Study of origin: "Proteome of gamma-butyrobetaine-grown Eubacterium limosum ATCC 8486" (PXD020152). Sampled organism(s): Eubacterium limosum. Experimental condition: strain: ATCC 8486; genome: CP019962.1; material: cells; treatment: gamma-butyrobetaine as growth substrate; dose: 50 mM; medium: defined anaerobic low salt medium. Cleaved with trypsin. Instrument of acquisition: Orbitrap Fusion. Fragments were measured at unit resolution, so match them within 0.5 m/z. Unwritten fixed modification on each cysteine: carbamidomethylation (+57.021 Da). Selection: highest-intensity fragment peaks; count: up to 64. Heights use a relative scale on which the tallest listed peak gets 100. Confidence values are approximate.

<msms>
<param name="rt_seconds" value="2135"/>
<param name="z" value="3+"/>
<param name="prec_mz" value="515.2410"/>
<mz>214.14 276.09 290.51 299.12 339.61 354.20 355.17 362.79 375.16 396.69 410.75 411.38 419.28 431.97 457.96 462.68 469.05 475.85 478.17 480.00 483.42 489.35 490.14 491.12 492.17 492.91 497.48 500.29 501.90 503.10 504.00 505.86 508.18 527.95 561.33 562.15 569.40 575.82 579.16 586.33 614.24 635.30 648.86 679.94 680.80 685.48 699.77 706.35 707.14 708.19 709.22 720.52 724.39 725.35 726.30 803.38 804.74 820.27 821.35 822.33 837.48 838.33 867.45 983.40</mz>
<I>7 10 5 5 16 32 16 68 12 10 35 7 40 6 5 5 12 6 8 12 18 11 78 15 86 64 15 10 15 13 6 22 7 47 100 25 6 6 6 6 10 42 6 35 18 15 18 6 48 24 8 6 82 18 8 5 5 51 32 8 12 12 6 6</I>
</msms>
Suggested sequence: NAMMMQIYADVTR
How sure: 99%
Formula: C64H106N18O20S3
Calculated mass: 1542.6993 Da
Precursor mass error: +1.2 ppm
Share of listed intensity explained: 65%
Bond coverage: 10 of 12
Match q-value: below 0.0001
Source protein: Ribulokinase (araB, A0AAC9QUT7)
Measured neutral mass: 1542.701 Da
Stretches of unproven order: N1-A2
Interpreted peaks:
  276.09 y2
  299.12 b3-H2O
  354.20 b6++
  362.79 y6++
  375.16 y3
  410.75 b7++
  419.28 y7++
  483.42 y8++ or b8-H2O++
  490.14 y4
  491.12 y4 isotope
  492.17 b8++
  527.95 b9++
  561.33 y5
  579.16 b5
  614.24 y10++
  679.94 y11++
  685.48 b12++
  707.14 b6
  708.19 b6 isotope
  724.39 y6
  725.35 y6 isotope
  820.27 b7
  821.35 b7 isotope
  837.48 y7
  983.40 b8